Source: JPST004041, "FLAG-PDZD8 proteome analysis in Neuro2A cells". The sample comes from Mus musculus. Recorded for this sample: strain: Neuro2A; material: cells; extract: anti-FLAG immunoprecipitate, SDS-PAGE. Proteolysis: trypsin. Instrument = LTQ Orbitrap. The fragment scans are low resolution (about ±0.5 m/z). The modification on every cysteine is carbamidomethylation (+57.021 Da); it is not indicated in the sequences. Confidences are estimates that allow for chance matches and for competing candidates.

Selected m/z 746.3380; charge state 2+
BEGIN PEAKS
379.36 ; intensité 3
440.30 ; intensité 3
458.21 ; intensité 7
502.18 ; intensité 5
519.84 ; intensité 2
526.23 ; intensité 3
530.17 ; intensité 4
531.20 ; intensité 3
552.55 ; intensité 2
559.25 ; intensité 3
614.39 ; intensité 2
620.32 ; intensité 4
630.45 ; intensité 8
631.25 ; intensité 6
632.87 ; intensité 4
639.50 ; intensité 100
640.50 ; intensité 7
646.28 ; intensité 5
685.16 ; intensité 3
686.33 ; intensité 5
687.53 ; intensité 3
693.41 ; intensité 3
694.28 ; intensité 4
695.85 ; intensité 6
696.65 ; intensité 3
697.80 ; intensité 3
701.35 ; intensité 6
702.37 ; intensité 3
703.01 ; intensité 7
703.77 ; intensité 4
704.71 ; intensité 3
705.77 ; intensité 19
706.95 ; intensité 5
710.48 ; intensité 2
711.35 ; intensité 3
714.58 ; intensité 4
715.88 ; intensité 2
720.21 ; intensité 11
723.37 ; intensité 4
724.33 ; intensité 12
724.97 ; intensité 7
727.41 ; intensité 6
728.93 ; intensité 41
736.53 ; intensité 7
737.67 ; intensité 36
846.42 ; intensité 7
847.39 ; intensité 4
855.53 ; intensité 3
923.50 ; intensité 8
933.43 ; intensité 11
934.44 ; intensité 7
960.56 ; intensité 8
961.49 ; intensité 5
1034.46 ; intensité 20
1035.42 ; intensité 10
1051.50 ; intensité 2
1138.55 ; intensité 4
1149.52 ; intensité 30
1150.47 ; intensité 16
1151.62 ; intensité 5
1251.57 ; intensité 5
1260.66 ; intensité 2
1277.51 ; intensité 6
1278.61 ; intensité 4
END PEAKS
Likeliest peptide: TLKDTSCCFFGR
Confidence: 0.99
Not ruled out: none close
PTMs: only the fixed ones; Molecular formula: C63H98N18O20S2; Intensity explained: 51%; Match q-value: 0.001; Source protein: Solute carrier family 4 (anion exchanger), member 1, adaptor protein (Slc4a1ap, E9PX68); Residues whose order the peaks leave open: G11-R12
Matched peaks: 639.50 y10(2+) | 737.67 prec-18(2+) | 1149.52 y9 | 1034.46 y8 | 1150.47 y9 13C | 933.43 y7 | 1035.42 y8 13C | 846.42 y6 | 934.44 y7 13C | 1277.51 y10 | 695.85 y11(2+) | 686.33 y5 | 847.39 y6 13C | 1278.61 y10 13C | 379.36 y3 | 526.23 y4 | 440.30 b4-18 | 1260.66 b10